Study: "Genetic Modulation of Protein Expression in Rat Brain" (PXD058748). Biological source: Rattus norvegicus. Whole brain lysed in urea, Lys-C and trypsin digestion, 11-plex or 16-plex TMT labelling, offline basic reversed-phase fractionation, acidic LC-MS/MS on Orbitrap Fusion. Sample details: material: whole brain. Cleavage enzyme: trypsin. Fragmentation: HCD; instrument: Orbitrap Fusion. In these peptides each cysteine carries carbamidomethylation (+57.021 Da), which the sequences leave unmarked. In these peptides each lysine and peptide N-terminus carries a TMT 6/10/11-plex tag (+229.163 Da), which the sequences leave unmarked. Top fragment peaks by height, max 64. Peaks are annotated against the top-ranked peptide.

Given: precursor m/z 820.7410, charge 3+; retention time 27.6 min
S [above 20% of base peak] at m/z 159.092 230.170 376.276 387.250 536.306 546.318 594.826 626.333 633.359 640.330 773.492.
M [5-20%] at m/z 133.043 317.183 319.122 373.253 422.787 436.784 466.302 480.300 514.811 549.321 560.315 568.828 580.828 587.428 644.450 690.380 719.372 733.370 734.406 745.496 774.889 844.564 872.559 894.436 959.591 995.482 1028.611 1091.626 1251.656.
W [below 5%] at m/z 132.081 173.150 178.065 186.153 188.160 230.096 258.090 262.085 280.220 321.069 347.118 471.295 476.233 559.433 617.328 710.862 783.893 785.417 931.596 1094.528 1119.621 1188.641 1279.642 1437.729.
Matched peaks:
y_3 633.359
intact tag 230.170
y_1 376.276
b_3++ 387.250
imm W 159.092
y_2 536.306
b_7++ 640.330
b_3 773.492
b_6++ 560.315
y_4 734.406
y_5 894.436
y_3++ 317.183
b_5++ 480.300
b_4++ 436.784
a_7 1251.656
y_6 995.482
b_4 872.559
b_5 959.591
a_6 1091.626
b_1 587.428
imm C(cam) 133.043
a_3 745.496
internal-CW-CO 319.122
b_9-H2O++ 774.889
a_4 844.564
b_8++ 733.370
b_2 644.450
b_6 1119.621
internal-PC 258.090
a_5 931.596
internal-PC-CO 230.096
b_7 1279.642
internal-CW 347.118
b_9++ 783.893
a_1 559.433
b_5-H2O++ 471.295
internal-TC 262.085
internal-CC 321.069
Top candidate: KGEVSCCWTCTPCK (confidence 99%)
Chemical formula: C95[13C]12H173N24[15N]3O30S4 | Monoisotopic mass: 2459.2038 Da | Backbone bonds with an ion: 13 of 13 | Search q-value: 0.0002 | Protein match: Metabotropic glutamate receptor 5 (Grm5, P31424) | Protein positions: 524-537 | Measured neutral mass: 2459.201 Da